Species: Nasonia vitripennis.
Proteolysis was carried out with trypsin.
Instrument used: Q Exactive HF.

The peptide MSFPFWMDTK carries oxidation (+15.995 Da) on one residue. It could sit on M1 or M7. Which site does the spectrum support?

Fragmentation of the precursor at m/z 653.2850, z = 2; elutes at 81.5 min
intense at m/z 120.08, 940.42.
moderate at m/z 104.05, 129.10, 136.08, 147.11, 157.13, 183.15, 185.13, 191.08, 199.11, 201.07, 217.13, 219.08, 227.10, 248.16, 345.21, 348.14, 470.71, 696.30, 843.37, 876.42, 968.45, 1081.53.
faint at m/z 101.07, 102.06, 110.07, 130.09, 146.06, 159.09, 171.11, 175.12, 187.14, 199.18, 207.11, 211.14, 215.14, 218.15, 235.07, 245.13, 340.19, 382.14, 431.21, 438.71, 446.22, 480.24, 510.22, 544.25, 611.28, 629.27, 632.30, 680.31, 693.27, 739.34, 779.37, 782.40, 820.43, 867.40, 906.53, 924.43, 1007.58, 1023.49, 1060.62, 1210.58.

The modification lies on M7, hence MSFPFWM(+15.99)DTK. The fragment evidence, b2 at 219.08, y7^2 at 470.71 and y7 at 940.42, agrees with M7 but not with M1.

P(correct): 99%
Fragment assignments:
104.05 → imm. M
120.08 → imm. F
129.10 → y1-H2O
130.09 → y1-NH3
147.11 → y1
159.09 → imm. W
191.08 → a2
201.07 → b2-H2O
217.13 → internal-FP-CO
219.08 → b2
245.13 → internal-FP
248.16 → y2
348.14 → b3-H2O
431.21 → internal-PFW
438.71 → y7-CH4SO^2
446.22 → y4-CH4SO
470.71 → y7^2
510.22 → y4
544.25 → y8^2
632.30 → y5-CH4SO
693.27 → internal-PFWM(+15.99)D
696.30 → y5
779.37 → y6-CH4SO
843.37 → y6
876.42 → y7-CH4SO
940.42 → y7
1023.49 → y8-CH4SO